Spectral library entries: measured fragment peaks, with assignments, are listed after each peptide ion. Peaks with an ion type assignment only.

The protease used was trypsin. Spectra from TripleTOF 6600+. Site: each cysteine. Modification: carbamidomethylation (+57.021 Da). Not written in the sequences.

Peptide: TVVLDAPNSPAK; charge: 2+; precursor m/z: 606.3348
169.0961	4	internal-AP
173.1290	50	a2
185.1626	13	internal-VL-CO
201.1238	67	b2
213.1579	20	internal-VL
300.1926	41	b3
315.2041	6	y3
506.2749	6	y10++
528.2929	7	b5
599.3304	6	b6
613.3296	25	y6
684.3632	25	y7
799.3935	70	y8
912.4769	78	y9
994.5023	4	b10
1011.5505	100	y10
Confidence in the match: almost certain

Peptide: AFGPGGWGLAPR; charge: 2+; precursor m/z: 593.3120
191.1202	33	a2
272.1675	16	y2
276.1335	16	b3
343.2055	22	y3
455.7488	55	y9++
484.2610	100	y10++
513.3100	60	y5
673.3077	22	b7
699.3907	25	y6
756.4197	11	y7
813.4318	27	y8
843.4064	14	b9
896.4335	11	b10-H2O
910.4886	49	y9
967.4984	60	y10
1114.5883	16	y11
Confidence in the match: almost certain

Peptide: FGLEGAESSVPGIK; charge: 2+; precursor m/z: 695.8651
120.0819	11	F immonium
147.1125	5	y1
197.1281	8	internal-VP
205.0968	18	b2
215.1393	23	internal-LE-CO
225.1239	15	internal-LE-H2O
243.1341	25	internal-LE
290.1869	5	a3
318.1825	21	b3
341.1847	5	internal-SVPG
414.2740	100	y4
419.2278	9	a4
447.2231	17	b4
464.2489	5	y10-NH3++
513.3397	5	y5
547.2897	9	a6
575.2827	10	b6
593.8266	9	y12++
600.3790	5	y6
622.3366	5	y13++
686.8694	10	precursor-H2O++
687.4088	28	y7
704.3338	6	b7
791.3629	5	b8
816.4498	51	y8
860.3815	6	b9-H2O
887.4868	17	y9
926.4971	4	y10-H2O
944.5080	97	y10
959.4554	18	b10-H2O
977.4562	10	b10
1055.5208	10	y11-H2O
1073.5532	52	y11
1243.6559	12	y13
1390.7238	74	precursor
Confidence in the match: almost certain